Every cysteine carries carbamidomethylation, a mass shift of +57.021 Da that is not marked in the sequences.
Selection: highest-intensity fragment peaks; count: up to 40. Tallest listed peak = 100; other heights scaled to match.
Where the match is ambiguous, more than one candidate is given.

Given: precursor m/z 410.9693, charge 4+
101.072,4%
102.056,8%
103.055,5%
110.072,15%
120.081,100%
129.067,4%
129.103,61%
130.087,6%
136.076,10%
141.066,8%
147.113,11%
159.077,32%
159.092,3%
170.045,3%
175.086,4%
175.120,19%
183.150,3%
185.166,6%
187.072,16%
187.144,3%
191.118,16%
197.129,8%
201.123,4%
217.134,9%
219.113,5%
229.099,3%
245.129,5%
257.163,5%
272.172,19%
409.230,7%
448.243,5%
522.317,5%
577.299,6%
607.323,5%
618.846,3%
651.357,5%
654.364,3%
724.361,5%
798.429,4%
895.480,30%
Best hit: DAFAGGVKPFELHPR - 0.99
PTMs: none | Monoisotopic mass: 1639.8471 Da | Precursor error: +0.6 ppm | Bonds covered: 10 of 14 | Source protein: Tectonin beta-propeller repeat-containing protein 2 (TECPR2, O15040) | Measured neutral mass: 1639.848 Da | Order not shown by the fragments: D1-A2, G5-K8
Interpreted peaks: 175.120 (y1+), 272.172 (y2+), 409.230 (y3+), 522.317 (y4+), 651.357 (y5+), 798.429 (y6+), 895.480 (y7+), 448.243 (y7++), 618.846 (y11++), 654.364 (y12++), 187.072 (b2+), 159.077 (a2+), 101.072 (internal AG-CO), 129.067 (internal AG), 191.118 (internal AF-CO), 217.134 (internal PF-CO), 219.113 (internal AF), 245.129 (internal PF), 102.056 (immonium E), 110.072 (immonium H), 120.081 (immonium F)

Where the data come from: Species sampled: Homo sapiens. Experimental condition: material: colon tissue; method: LC-MS/MS, Q Exactive HF. Protease: trypsin. The method of fragmentation was HCD.